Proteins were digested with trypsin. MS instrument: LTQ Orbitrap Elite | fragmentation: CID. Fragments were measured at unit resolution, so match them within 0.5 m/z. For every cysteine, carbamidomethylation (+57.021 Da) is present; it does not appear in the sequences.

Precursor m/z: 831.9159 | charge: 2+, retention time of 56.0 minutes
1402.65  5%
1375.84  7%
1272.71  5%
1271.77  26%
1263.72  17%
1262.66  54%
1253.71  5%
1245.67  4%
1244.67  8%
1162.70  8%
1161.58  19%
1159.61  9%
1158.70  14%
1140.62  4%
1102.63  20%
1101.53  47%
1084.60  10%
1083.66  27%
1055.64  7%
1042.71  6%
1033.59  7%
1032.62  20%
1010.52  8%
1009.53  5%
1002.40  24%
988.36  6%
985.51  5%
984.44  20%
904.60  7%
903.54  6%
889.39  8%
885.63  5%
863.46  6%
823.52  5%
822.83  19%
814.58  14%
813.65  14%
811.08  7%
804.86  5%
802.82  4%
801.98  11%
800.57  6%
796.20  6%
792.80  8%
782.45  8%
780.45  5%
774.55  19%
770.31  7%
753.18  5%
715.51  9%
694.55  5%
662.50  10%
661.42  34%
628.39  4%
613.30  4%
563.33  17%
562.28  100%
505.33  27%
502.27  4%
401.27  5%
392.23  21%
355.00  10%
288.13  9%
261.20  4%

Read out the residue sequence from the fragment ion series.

Precursor neutral mass is 1661.817 Da (m/z 831.9159, charge state 2+).

y series, reading in from the C-terminus, initial value water plus a proton (19.018):
y2 261.20: +242.18 = a gap, perhaps E + L/I, or K/Q + N
y3 392.23: +131.03 = M
y4 505.33: +113.10 = L/I
y5 562.28: +56.95 = G
y6 661.42: +99.14 = V
y7 774.55: +113.13 = L/I
y8 903.54: +128.99 = E
y9 1032.62: +129.08 = E
y10 1161.58: +128.96 = E
y11 1262.66: +101.08 = T
y12 1375.84: +113.18 = L/I
Gap from the last y ion to MH+: 286.98 = a gap, perhaps M + R, or T + W

Here is the b series, read from the N-terminus and starting from a proton (1.007):
b? 288.13: +287.12 = a gap, perhaps M + R, or T + W
b? 401.27: +113.14 = L/I
b? 502.27: +101.00 = T
b? 889.39: +387.12 = a gap, left open
b? 1002.40: +113.01 = L/I
b? 1101.53: +99.13 = V
b? 1158.70: +57.17 = G
b? 1271.77: +113.07 = L/I
b? 1402.65: +130.88 = M
Gap from the last b ion to MH+ - H2O: 242.16 = a gap, perhaps E + L/I, or K/Q + N

Result: [gap 287.12]LTEEELVGLM[gap 242.18], incomplete where a mass is shown. L = Leu or Ile.

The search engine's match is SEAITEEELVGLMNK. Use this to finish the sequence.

- SEA: calculated 287.112, observed 287.12
- NK: calculated 242.138, observed 242.18
The peptide's calculated mass is 1661.818 Da.

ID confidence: confident
Peak annotations: 261.20 = y(2), 288.13 = b(3), 392.23 = y(3), 401.27 = b(4), 502.27 = b(5), 505.33 = y(4), 562.28 = y(5), 563.33 = y(5)+i, 613.30 = b(6)-18, 661.42 = y(6), 662.50 = y(6)+i, 774.55 = y(7), 822.83 = parent-18^2, 885.63 = y(8)-18, 889.39 = b(8), 903.54 = y(8), 984.44 = b(9)-18, 1002.40 = b(9), 1032.62 = y(9), 1033.59 = y(9)+i, 1083.66 = b(10)-18, 1084.60 = b(10)-18+i, 1101.53 = b(10), 1102.63 = b(10)+i, 1140.62 = b(11)-18, 1158.70 = b(11), 1159.61 = b(11)+i, 1161.58 = y(10), 1162.70 = y(10)+i, 1244.67 = y(11)-18, 1253.71 = b(12)-18, 1262.66 = y(11), 1263.72 = y(11)+i, 1271.77 = b(12), 1272.71 = b(12)+i, 1375.84 = y(12), 1402.65 = b(13)